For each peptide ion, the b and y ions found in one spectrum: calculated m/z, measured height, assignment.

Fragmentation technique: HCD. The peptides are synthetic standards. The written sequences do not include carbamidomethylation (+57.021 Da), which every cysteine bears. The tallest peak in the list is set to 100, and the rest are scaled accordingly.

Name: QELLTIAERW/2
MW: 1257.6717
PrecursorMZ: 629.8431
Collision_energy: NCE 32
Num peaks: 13
205.10 6 y1
258.11 29 b2
361.20 9 y2
371.19 21 b3
484.28 2 b4
490.24 8 y3
527.80 12 b9++
561.28 45 y4
674.36 44 y5
775.41 100 y6
888.49 51 y7
1001.58 49 y8
1130.62 5 y9

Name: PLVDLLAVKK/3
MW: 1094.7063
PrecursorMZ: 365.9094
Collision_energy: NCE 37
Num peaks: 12
147.11 20 y1
211.14 69 b2
223.16 3 y4++
275.21 56 y2
310.21 20 b3
374.28 16 y3
425.24 100 b4
445.31 37 y4
538.32 7 b5
558.40 7 y5
671.48 1 y6
786.51 3 y7

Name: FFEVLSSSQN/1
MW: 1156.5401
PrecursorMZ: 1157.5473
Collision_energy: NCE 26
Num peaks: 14
261.12 16 y2
295.14 33 b2
348.15 11 y3
424.19 100 b3
435.18 10 y4
522.22 27 y5
523.26 94 b4
635.30 41 y6
636.34 53 b5
723.37 34 b6
734.37 10 y7
810.40 9 b7
897.44 9 b8
1025.49 6 b9

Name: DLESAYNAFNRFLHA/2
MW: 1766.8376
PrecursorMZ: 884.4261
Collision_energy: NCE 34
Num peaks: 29
227.11 100 y2
229.12 56 b2
340.20 9 y3
358.16 32 b3
445.19 13 b4
487.27 5 y4
516.23 9 b5
545.28 3 y9++
626.81 8 y10++
641.30 4 b11++
643.37 6 y5
662.33 6 y11++
679.29 4 b6
705.85 14 y12++
757.41 13 y6
770.37 10 y13++
793.34 1 b7
826.91 6 y14++
839.90 9 b14++
864.37 4 b8
904.48 20 y7
975.52 18 y8
1089.56 29 y9
1252.62 23 y10
1281.59 3 b11
1323.66 8 y11
1410.69 9 y12
1428.65 3 b12
1541.74 5 b13

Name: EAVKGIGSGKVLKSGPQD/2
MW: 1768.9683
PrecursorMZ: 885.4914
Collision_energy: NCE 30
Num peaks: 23
201.09 73 b2
262.10 13 y2
300.16 33 b3
359.16 80 y3
416.18 40 y4
485.27 47 b5
503.21 40 y5
598.36 53 b6
631.30 67 y6
671.87 33 y14++
735.92 87 y15++
744.39 67 y7
785.45 73 y16++
818.97 40 b17++
820.97 20 y17++
843.46 40 y8
1026.59 27 b11
1028.57 27 y10
1115.61 20 y11
1172.63 100 y12
1267.77 27 b13
1342.73 80 y14
1411.83 27 b15

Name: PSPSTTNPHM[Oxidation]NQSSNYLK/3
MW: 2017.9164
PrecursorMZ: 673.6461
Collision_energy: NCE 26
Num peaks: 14
147.11 2 y1
185.09 35 b2
619.29 1 y10++
667.81 11 y11++
724.83 1 y12++
775.36 4 y13++
825.88 10 y14++
869.40 18 y15++
880.37 1 b16++
917.92 100 y16++
953.47 5 y8
961.44 21 y17++
1100.50 2 y9
1334.62 1 y11

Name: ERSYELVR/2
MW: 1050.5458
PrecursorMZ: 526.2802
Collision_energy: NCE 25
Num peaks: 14
175.12 32 y1
274.19 3 y2
286.15 6 b2
373.18 2 b3
387.27 15 y3
439.22 2 b7++
461.76 100 y7++
516.31 5 y4
536.25 1 b4
665.29 13 b5
679.38 2 y5
766.41 11 y6
778.37 9 b6
877.44 18 b7